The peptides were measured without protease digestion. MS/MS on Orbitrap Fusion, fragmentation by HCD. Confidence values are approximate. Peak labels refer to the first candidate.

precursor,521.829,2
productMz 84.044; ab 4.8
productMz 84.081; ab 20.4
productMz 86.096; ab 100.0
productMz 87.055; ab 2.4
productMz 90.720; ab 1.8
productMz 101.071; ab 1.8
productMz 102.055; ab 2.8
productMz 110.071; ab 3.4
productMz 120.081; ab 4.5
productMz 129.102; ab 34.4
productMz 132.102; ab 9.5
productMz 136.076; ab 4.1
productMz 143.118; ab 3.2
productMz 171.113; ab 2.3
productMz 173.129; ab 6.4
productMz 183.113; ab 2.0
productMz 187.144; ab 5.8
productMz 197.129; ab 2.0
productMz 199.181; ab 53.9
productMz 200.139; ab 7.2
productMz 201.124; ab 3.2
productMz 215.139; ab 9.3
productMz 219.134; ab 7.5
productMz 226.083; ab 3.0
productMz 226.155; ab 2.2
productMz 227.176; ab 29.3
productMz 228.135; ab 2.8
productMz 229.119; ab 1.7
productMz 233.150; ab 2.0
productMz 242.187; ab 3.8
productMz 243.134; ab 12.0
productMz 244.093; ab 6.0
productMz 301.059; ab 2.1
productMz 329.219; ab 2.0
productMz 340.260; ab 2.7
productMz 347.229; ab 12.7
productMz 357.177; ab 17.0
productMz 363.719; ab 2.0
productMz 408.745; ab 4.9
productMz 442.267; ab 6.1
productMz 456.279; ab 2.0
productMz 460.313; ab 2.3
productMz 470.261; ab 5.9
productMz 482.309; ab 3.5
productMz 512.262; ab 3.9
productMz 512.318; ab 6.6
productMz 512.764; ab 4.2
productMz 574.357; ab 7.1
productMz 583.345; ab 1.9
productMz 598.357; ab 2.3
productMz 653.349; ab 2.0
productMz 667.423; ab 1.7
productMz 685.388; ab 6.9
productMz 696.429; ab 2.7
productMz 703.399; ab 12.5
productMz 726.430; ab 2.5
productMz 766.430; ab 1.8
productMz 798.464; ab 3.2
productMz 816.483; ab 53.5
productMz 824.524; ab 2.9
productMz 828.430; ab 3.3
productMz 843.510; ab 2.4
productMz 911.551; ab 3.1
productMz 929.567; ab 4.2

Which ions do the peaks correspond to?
{"y1 +L": 132.102, "y2 +S": 219.134, "y3 +K": 347.229, "y4 +I": 460.313, "y5 +N": 574.357, "y6 +E": 703.399, "y7 +L": 816.483, "y7^2": 408.745, "y8 +I": 929.567, "b2 +LI": 227.176, "b3 +L": 340.260, "b5 +EN": 583.345, "b6 +I": 696.429, "b7 +K": 824.524, "b8 +S": 911.551, "b8^2": 456.279, "y2-H2O": 201.124, "y3-H2O": 329.219, "y6-H2O": 685.388, "a2": 199.181, "internal-NI-CO": 200.139, "internal-LE-CO": 215.139, "internal-EN-H2O": 226.083, "internal-NI": 228.135, "internal-IK": 242.187, "internal-LE": 243.134, "internal-EN": 244.093, "internal-LEN": 357.177, "internal-ILEN": 470.261, "immonium E-H2O": 84.044, "immonium K-NH3": 84.081, "immonium L/I": 86.096, "immonium N": 87.055, "immonium E": 102.055}

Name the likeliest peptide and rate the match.
LILENIKSL
Match confidence: 99%

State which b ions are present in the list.
b2, b3, b5, b6, b7 and b8.

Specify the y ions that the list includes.
y1, y2, y3, y4, y5, y6, y7 and y8.

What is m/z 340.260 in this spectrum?
m/z 340.260 is due to b3, that is, the first 3 residues (LIL), charge 1+.